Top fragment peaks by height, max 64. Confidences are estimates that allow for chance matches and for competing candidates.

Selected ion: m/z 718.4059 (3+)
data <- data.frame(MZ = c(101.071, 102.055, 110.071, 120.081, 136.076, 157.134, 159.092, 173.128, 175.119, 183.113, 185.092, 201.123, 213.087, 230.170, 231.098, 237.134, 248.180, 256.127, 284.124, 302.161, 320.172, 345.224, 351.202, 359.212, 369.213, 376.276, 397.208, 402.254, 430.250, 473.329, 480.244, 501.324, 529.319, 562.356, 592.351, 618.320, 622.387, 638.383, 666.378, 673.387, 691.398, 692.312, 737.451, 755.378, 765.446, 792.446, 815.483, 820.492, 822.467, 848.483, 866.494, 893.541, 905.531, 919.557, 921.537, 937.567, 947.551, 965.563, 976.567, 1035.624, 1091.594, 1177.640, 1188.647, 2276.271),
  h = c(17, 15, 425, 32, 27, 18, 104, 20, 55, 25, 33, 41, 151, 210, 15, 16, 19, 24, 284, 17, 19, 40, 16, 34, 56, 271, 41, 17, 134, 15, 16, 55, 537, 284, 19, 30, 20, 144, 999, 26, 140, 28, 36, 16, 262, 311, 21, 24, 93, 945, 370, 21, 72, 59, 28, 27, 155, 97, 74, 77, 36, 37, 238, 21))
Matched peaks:
mz,ion
376.276,y1 +K(tmt)
562.356,y2 +W
691.398,y3 +E
792.446,y4 +T
905.531,y5 +I
976.567,y6 +A
1091.594,y7 +D
1188.647,y8 +P
359.212,b1 +(tmt)-E
430.250,b2 +A
529.319,b3 +V
666.378,b4 +H
765.446,b5 +V
866.494,b6 +T
965.563,b7 +V
1177.640,b9 +PD
673.387,y3-H2O
848.483,b6-H2O
947.551,b7-H2O
402.254,a2
501.324,a3
638.383,a4
737.451,a5
937.567,a7
173.128,internal-VT-CO
183.113,internal-VT-H2O
185.092,internal-PD-CO
201.123,internal-VT
213.087,internal-PD
231.098,internal-TE
237.134,internal-VH
284.124,internal-PDA
397.208,internal-PDAI
102.055,imm E
110.071,imm H
159.092,imm W
230.170,whole tag
Proposed peptide: (tmt)-EAVHVTVPDAITEWK(tmt)
Chance of being right: 99%
Competing matches: nothing close
Elemental formula: C93[13C]8H159N21[15N]2O28
Monoisotopic mass: 2152.1934 Da
Error: +1.1 ppm
Explained intensity: 89%
Bonds covered: 14 of 14
Source protein: Alpha-2-macroglobulin-like protein 1 (A2ML1, A8K2U0)
Residues: 750-764
Protein's organism: Homo sapiens

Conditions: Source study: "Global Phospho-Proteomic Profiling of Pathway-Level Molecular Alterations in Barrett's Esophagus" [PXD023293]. The sample derives from Homo sapiens. Conditions of this sample: material: esophageal biopsy; multiplexed: Barrett's esophagus, paired adjacent normal and non-Barrett's control biopsies. The proteins were cleaved with trypsin. The instrument in this experiment was Q Exactive HF-X. Where isotope peaks gave a fragment's charge, it was converted to its singly charged m/z.